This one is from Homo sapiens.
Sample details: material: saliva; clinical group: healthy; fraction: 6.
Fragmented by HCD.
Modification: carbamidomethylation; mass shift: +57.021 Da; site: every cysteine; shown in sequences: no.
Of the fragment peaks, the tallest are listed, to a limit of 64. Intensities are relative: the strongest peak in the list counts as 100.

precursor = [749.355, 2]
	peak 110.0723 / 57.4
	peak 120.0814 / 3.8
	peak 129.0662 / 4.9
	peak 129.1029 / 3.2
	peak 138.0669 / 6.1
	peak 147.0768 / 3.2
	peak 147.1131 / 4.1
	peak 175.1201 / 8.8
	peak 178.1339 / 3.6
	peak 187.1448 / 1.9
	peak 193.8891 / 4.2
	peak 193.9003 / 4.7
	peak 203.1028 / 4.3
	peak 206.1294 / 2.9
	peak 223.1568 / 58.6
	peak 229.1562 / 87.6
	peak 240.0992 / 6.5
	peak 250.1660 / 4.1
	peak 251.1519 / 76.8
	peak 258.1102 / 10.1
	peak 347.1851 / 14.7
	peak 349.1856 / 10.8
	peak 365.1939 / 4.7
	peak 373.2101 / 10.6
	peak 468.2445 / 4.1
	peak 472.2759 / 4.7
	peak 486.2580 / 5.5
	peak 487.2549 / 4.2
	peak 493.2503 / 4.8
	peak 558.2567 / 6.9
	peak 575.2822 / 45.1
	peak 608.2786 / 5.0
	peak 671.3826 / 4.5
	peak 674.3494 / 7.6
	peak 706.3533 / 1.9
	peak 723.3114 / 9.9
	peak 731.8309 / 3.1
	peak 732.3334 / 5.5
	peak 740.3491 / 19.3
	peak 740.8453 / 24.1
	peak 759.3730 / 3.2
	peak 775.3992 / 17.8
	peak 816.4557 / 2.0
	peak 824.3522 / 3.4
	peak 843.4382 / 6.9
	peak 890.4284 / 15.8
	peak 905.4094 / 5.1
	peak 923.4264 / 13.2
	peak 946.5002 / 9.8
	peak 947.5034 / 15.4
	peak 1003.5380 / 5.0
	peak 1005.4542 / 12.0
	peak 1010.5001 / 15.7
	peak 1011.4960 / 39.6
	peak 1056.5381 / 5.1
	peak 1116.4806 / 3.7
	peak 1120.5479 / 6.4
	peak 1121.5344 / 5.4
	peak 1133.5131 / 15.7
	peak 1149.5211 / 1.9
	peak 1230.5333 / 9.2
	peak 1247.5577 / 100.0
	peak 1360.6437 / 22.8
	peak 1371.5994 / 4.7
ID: HLNQDDTVPESSR
Assignment confidence: almost certain
Lower-ranked matches: none
Share of listed intensity explained: 65%
Bonds covered: 10 of 12
Protein: Periplakin (PPL, O60437)
Neutral mass: 1496.695 Da
Fragment matches:
175.12,y1
349.19,y3
575.28,y5
674.35,y6
775.40,y7
890.43,y8
1005.45,y9
1133.51,y10
1247.56,y11
1360.64,y12
251.15,b2
365.19,b3
493.25,b4
608.28,b5
723.31,b6
824.35,b7
923.43,b8
1149.52,b10
558.26,y5-NH3
1116.48,y10-NH3
1230.53,y11-NH3
347.19,b3-H2O
905.41,b8-H2O
223.16,a2
1121.53,a10
740.35,p-H2O^2
740.85,p-NH3^2
110.07,Imm-H